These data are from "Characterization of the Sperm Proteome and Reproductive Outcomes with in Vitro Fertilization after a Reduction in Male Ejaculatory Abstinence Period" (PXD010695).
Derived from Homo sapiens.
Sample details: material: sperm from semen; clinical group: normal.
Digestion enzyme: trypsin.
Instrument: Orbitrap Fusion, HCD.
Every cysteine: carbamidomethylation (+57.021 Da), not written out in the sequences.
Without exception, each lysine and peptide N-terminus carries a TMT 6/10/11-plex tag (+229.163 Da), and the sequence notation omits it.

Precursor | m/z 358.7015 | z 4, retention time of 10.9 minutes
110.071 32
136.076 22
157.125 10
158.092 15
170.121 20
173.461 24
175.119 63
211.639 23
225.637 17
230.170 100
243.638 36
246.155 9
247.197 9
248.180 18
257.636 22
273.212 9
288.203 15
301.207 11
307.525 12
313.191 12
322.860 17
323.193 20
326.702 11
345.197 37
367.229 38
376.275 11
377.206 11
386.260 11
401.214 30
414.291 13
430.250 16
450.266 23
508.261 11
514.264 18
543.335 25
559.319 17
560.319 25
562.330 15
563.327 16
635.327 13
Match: HLAVM(ox)PHPER, 90%
Modified residues: oxidation on M5
Calculated monoisotopic mass: 1430.7655 Da
Error: +7.9 ppm
Backbone bonds with an ion: 4 of 9
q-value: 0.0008
Species: Homo sapiens
Assignments:
y1	175.119
y3	401.214
y5	635.327
b1	367.229
y1-17	158.092
imm. H	110.071
whole tag	230.170